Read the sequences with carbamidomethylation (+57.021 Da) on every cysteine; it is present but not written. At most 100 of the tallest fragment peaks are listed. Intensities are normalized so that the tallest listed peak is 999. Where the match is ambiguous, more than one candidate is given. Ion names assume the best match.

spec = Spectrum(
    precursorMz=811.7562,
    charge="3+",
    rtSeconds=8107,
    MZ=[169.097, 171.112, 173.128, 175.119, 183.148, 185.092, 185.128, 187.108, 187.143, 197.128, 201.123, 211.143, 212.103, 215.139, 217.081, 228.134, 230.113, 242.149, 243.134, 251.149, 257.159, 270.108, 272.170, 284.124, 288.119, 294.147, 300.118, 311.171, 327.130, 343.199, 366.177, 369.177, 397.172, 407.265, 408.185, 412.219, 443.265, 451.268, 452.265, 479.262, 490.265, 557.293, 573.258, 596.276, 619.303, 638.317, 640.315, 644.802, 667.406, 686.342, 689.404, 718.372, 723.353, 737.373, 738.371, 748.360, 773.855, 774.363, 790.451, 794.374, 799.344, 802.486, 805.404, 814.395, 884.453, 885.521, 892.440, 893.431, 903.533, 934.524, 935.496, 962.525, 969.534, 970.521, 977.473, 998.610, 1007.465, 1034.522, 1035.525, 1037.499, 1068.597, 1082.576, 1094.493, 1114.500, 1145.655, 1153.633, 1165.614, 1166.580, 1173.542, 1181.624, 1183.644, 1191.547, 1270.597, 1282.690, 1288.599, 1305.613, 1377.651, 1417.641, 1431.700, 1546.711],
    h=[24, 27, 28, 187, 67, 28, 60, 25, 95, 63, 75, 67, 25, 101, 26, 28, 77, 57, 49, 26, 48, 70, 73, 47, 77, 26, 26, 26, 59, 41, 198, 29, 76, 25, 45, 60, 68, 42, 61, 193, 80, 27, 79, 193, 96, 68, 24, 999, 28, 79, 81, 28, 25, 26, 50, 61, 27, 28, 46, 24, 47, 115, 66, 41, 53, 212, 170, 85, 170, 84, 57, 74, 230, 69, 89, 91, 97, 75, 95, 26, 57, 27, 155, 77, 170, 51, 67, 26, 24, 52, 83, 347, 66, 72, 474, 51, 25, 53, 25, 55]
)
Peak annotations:
m/z 175.12: y1
m/z 490.27: y4
m/z 619.30: y5
m/z 718.37: y6
m/z 805.40: y7
m/z 892.44: y8
m/z 1007.47: y9
m/z 1094.49: y10
m/z 1191.55: y11
m/z 596.28: y11²⁺
m/z 1288.60: y12
m/z 644.80: y12²⁺
m/z 1417.64: y13
m/z 366.18: b3
m/z 479.26: b4
m/z 689.40: b6
m/z 802.49: b7
m/z 903.53: b8
m/z 452.27: b8²⁺
m/z 1145.66: b10
m/z 1173.54: y11-H2O
m/z 1270.60: y12-H2O
m/z 885.52: b8-H2O
m/z 443.27: b8-H2O²⁺
m/z 998.61: b9-H2O
m/z 201.12: a2
m/z 451.27: a4
m/z 169.10: internal SV-H2O
m/z 183.15: internal LP-CO
m/z 185.09: internal PS
m/z 187.11: internal SV
m/z 187.14: internal LT-CO
m/z 197.13: internal LT-H2O
m/z 211.14: internal LP
m/z 215.14: internal LT
m/z 243.13: internal IE
m/z 251.15: internal HL
m/z 300.12: internal PSD
m/z 397.17: internal PPSD
m/z 667.41: internal PLLTIE
Likeliest peptide: VEHLPLLTIEPPSDSSVELSDR
Probability correct: 99%
Runners-up: -
Modified residues: none | Calculated monoisotopic mass: 2432.2435 Da | Precursor error: +1.3 ppm | Cleavages seen: 16 of 21 | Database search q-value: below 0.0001 | Protein match: IQ motif and SEC7 domain-containing protein 1 (Iqsec1, Q8R0S2) | Position in protein: 372-393 | Taxon: Mus musculus

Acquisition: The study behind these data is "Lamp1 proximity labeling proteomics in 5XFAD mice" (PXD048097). The biological material was derived from Mus musculus. Recorded for this sample: treatment: proximity labeling with Lamp1 bait. Proteins were subjected to digestion with trypsin. The spectra come from Q Exactive, and fragmentation was by HCD.